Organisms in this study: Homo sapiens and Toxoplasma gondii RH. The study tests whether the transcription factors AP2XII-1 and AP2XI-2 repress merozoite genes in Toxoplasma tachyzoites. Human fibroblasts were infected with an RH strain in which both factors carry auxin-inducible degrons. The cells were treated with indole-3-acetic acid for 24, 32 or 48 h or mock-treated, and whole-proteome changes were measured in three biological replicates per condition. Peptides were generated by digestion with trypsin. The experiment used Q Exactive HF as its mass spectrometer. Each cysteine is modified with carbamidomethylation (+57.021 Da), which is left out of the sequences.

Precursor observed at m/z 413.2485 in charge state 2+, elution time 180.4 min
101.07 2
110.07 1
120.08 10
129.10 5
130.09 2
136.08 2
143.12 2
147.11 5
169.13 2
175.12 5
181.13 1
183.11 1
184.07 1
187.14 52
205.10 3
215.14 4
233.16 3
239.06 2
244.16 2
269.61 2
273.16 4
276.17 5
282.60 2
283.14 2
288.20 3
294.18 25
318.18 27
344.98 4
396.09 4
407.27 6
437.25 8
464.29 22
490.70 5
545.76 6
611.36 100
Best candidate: TIFGLFK
Chance of being right: 0.50
Lower-ranked matches: TLFGIFK, 0.50
The I/L forms fit the peaks equally well.
Fragment assignments (best match): [(147.11, "y1"), (294.18, "y2"), (407.27, "y3"), (464.29, "y4"), (611.36, "y5"), (215.14, "b2"), (129.10, "y1-H2O"), (130.09, "y1-NH3"), (276.17, "y2-H2O"), (187.14, "a2"), (205.10, "int FG"), (318.18, "int IFG"), (120.08, "immonium F")]